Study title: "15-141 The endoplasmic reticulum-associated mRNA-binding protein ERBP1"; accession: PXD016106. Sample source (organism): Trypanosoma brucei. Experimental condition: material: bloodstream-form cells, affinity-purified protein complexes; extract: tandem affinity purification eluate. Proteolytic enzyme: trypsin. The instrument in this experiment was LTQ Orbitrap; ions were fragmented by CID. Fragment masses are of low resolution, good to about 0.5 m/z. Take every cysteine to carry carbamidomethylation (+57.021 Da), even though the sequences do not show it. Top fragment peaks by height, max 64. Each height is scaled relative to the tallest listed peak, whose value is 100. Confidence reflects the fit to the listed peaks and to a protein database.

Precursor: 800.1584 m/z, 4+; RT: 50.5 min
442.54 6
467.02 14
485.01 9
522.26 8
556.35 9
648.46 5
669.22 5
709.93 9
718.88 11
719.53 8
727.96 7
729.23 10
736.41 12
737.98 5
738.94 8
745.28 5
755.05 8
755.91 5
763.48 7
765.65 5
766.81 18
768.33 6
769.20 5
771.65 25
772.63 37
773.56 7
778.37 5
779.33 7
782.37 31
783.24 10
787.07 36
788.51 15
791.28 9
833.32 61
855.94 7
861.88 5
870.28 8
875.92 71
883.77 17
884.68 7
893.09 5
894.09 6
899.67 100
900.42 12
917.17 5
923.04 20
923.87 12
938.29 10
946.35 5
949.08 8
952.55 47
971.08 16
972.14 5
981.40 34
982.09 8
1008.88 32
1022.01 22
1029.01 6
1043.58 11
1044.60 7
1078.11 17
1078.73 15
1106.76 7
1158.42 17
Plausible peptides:
  SRIHFNPTETTIGIVTCGGICPGLNDVIR	90%
Modified residues: only the fixed ones
Error: -2.4 ppm
Intensity explained: 26%
Bonds covered: 7 of 28
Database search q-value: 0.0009
Source protein: ATP-dependent 6-phosphofructokinase (pfk, O15648)
Location: 89-117
Organism: Trypanosoma brucei
Order not shown by the fragments: S1-G13, I14-I20, P22-G23, L24-N25, D26-V27
Ion assignments:
899.67  b25 3+
772.63  b21 3+
1008.88  b28 3+
1158.42  b21 2+
1078.11  b20 2+
971.08  b27 3+
1043.58  y9
729.23  y6
727.96  b13 2+
1044.60  y9 M+1